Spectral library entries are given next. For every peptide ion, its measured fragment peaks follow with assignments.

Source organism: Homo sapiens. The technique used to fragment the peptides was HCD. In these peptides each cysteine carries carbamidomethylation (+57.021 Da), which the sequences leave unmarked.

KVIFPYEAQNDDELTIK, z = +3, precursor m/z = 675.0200
	120.081 | 140 immonium F
	129.102 | 307 y1-H2O
	130.086 | 112 y1-NH3
	136.075 | 451 immonium Y
	147.112 | 261 y1
	183.076 | 99
	197.164 | 136
	200.102 | 175 int AQ
	231.148 | 235
	233.128 | 255 int PY-CO
	260.196 | 185 y2
	261.122 | 270 int PY
	323.243 | 111 b3-H2O
	341.254 | 305 b3
	361.244 | 364 y3
	390.165 | 423 int PYE
	460.331 | 136
	461.202 | 166 int PYEA
	474.327 | 196 y4
	488.322 | 857 b4
	529.260 | 164 y9-H2O 2+
	537.232 | 178 int FPYE
	585.373 | 470 b5
	589.260 | 117 int PYEAQ
	603.368 | 243 y5
	670.262 | 93
	718.396 | 324 y6
	748.436 | 480 b6
	768.362 | 155 y13 2+
	833.422 | 470 y7
	877.479 | 659 b7
	930.440 | 140 y8-NH3
	947.465 | 999 y8
	948.481 | 508
	1058.497 | 375 y9-NH3
	1075.525 | 196 y9
	1076.550 | 157
	1146.561 | 255 y10
	1258.564 | 89 y11-NH3
	1275.602 | 108 y11
ID confidence: high

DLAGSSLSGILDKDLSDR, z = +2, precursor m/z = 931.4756
	120.080 | 63
	129.102 | 93
	175.118 | 307 y1
	201.123 | 531 a2
	229.118 | 349 b2
	284.009 | 81
	286.139 | 145
	355.456 | 63
	357.175 | 86 b4
	371.227 | 95 int LSGI
	398.202 | 104
	490.261 | 495 y4
	495.216 | 137
	513.230 | 114 b6-H2O
	605.289 | 104 y5
	626.317 | 117 b7-H2O
	666.363 | 86 y12 2+
	709.867 | 86 y13 2+
	733.385 | 344 y6
	745.336 | 89
	753.369 | 118
	768.424 | 403
	781.904 | 392 y15 2+
	817.426 | 127 y16 2+
	817.916 | 290
	848.416 | 159 y7
	873.961 | 134 y17 2+
	922.470 | 284 precursor-H2O 2+
	923.460 | 117
	961.489 | 386 y8
	997.499 | 101
	1071.044 | 97
	1131.601 | 334 y10
	1132.601 | 527
	1183.608 | 100
	1218.628 | 999 y11
	1331.711 | 136 y12
	1362.698 | 110
	1363.678 | 115
	1866.906 | 99
ID confidence: very high